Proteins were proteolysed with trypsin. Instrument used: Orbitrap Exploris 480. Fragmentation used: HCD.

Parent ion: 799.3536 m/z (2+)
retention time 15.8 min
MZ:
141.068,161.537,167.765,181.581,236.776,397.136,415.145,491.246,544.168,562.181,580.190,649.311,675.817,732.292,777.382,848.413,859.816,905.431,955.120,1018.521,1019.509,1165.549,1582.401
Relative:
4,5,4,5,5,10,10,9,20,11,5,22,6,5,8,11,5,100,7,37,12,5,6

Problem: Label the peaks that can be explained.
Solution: y4 = 491.246; y6 = 649.311; y7 = 777.382; y8 = 848.413; y9 = 905.431; y10 = 1018.521; y11 = 1165.549; b5 = 580.190; b4-H2O = 415.145; b5-H2O = 562.181; b7-H2O = 732.292

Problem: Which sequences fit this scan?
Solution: ESDTM[+15.9949]IGAQASSEQK
ID confidence: very strong

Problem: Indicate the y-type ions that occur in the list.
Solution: y4, y6, y7, y8, y9, y10 and y11.

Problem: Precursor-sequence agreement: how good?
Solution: Referenced to the computed m/z of 799.3541, the error is -0.7 ppm.